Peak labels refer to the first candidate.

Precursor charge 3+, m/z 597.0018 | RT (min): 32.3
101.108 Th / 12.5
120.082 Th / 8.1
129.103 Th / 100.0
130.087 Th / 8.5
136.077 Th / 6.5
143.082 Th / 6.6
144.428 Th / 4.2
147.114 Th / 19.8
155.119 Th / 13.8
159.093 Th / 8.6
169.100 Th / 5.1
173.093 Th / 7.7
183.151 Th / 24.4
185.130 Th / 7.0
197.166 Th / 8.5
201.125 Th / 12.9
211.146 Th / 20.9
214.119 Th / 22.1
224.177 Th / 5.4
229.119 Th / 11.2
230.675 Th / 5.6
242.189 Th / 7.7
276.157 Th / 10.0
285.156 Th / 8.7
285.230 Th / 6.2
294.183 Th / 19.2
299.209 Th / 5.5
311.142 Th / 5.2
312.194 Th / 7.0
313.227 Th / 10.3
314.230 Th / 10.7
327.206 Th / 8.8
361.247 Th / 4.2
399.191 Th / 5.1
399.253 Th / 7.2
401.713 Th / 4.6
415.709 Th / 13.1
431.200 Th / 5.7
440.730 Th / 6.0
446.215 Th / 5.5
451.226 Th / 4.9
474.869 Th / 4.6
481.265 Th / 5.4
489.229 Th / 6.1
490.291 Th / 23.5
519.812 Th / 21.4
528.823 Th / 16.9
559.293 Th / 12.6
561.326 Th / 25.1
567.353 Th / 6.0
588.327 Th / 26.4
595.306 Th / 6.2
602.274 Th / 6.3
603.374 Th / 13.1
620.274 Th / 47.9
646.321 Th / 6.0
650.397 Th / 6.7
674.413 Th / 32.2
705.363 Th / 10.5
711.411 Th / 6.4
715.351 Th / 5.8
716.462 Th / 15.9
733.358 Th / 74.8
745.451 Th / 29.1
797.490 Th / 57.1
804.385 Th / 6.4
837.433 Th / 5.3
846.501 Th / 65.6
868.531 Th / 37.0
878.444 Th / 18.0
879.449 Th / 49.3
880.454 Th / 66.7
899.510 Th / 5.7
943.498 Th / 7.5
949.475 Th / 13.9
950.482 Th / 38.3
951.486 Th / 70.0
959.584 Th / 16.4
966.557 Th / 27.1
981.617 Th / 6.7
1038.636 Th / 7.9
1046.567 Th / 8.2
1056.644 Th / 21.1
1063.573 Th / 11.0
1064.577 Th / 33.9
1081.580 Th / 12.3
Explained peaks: imm(K) 101.108, y1-H2O 129.103, y1-NH3 130.087, b3-H2O++ 143.082, y1 147.114, y2 276.157, b3-H2O 285.156, int. PLT-H2O 294.183, int. PLT 312.194, b8++ 415.709, int. GEMI 431.200, b5 489.229, y4 490.291, y10-H2O++ 519.812, y10++ 528.823, y5 561.326, int. PLTALA 567.353, b6 620.274, y6 674.413, a7 705.363, b7-H2O 715.351, b7 733.358, y7 745.451, y8 846.501, b9 943.498, y9 959.584, y10-H2O 1038.636, y10 1056.644
Peptide call: SSKGEMIPLTALATIEK
Reliability: 99%
PTMs: none
Theoretical neutral mass: 1787.9703 Da
Precursor error: +7.4 ppm
Intensity explained: 43%
Backbone bonds with an ion: 11 of 16
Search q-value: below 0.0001

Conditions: Experimental condition: material: cells; genotype: wild type; treatment: electron donor: ethanol; dose: 20 mM; medium: sulfate basal medium with cobalt and vitamin B12; time: mid-exponential phase. Proteins were proteolysed with trypsin. The spectra come from Orbitrap Exploris 480, and fragmentation was by HCD.